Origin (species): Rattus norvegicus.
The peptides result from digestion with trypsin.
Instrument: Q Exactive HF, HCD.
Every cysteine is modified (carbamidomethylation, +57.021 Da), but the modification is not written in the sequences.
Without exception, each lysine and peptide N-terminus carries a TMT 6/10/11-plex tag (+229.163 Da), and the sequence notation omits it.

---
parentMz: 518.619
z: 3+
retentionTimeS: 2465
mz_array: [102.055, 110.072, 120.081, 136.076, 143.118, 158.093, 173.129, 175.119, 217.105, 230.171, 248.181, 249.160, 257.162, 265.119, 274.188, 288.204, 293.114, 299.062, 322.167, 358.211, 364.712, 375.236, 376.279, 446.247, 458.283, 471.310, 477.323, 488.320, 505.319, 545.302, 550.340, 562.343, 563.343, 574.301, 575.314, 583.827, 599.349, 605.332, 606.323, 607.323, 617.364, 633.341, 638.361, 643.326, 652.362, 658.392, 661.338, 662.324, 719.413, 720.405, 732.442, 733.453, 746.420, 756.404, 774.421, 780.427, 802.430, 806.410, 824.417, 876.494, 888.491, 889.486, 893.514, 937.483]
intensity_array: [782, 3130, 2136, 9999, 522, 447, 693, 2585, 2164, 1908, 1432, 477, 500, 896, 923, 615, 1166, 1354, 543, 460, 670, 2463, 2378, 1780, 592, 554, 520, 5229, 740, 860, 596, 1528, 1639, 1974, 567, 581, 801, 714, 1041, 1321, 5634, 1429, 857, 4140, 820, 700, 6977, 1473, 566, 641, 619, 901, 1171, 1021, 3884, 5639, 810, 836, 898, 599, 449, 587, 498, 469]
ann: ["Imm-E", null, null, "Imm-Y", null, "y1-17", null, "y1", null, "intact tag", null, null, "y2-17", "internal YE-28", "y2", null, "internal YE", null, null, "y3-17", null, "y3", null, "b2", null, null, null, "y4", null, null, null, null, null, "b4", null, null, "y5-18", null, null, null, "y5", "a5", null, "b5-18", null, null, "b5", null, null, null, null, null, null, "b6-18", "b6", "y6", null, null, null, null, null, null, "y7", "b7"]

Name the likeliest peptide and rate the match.
#1 TDAGSLYELTVR	very strong

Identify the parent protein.
F-box protein 2 (Fbxo2, A0A8I6A9Y7), residues 311 to 322.

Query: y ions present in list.
y1, y2, y3, y4, y5, y6 and y7.

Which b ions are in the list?
b2, b4, b5, b6 and b7.

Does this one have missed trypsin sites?
None were missed.